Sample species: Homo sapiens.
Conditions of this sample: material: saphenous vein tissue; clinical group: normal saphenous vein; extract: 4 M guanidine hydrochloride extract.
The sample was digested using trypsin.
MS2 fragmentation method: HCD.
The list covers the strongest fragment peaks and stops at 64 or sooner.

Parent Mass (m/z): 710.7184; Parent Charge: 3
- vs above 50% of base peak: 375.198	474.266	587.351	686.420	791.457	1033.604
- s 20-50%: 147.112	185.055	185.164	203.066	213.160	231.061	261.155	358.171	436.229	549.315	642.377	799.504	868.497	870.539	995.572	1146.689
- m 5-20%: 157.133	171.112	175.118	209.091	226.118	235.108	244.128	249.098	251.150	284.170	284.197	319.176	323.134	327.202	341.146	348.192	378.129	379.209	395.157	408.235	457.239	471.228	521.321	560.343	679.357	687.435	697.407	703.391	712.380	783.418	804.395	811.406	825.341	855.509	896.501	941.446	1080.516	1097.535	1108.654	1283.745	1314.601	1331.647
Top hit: DDFK[Carbamyl]GLQHLYALVLVNNK 70%; [Carbamyl]-DDFKGLQHLYALVLVNNK 30%
From protein: Biglycan (BGN, P21810); Taxon: Homo sapiens
Ions assigned (first sequence): {"587.351": "y(5)", "375.198": "y(3)", "474.266": "y(4)", "1033.604": "y(9)", "686.420": "y(6)", "791.457": "y(14)^2", "231.061": "b(2)", "870.539": "y(8)", "799.504": "y(7)", "261.155": "y(2)", "358.171": "y(3)-NH3", "1146.689": "y(10)", "203.066": "a(2)", "213.160": "internal LV", "868.497": "y(15)-NH3^2", "147.112": "y(1)", "185.164": "internal LV-CO", "436.229": "internal GLQH", "642.377": "y(11)^2", "378.129": "b(3)", "244.128": "y(2)-NH3", "235.108": "internal YA", "1283.745": "y(11)", "251.150": "internal HL", "379.209": "internal LQH", "1080.516": "b(9)-NH3", "319.176": "internal FK[Carbamyl]", "1097.535": "b(9)", "348.192": "internal LYA", "1331.647": "b(11)", "284.197": "internal ALV", "171.112": "internal GL", "457.239": "y(4)-NH3", "1314.601": "b(11)-NH3", "327.202": "internal LVN"}